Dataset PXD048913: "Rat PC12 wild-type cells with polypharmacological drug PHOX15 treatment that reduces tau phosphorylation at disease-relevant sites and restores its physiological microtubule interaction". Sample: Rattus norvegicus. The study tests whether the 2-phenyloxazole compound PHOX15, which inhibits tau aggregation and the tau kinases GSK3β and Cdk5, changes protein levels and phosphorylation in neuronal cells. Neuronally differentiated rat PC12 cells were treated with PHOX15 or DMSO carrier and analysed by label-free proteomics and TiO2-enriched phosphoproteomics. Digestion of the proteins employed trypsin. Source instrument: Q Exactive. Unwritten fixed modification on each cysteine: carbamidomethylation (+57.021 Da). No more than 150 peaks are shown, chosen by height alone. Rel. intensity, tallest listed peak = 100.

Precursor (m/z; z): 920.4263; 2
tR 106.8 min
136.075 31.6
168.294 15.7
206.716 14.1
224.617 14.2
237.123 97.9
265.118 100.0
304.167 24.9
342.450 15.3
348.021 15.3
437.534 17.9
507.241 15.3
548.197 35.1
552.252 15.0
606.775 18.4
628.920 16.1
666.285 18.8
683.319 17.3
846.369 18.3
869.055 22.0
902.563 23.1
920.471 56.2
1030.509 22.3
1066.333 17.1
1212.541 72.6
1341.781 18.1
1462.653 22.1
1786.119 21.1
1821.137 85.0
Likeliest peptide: TYLESSEALYNQYMK - high
Modified residues: none; Chemical formula: C82H122N18O28S; Precursor error: -0.9 ppm; Intensity explained: 42%; Backbone bonds with an ion: 6 of 14; Precursor neutral mass: 1838.838 Da
Identified fragments: 265.12 b(2), 237.12 a(2), 136.08 immonium Y, 1030.51 y(8), 1462.65 y(12), 666.29 y(5)-NH3, 846.37 y(6), 683.32 y(5), 507.24 b(4), 552.25 y(4)-NH3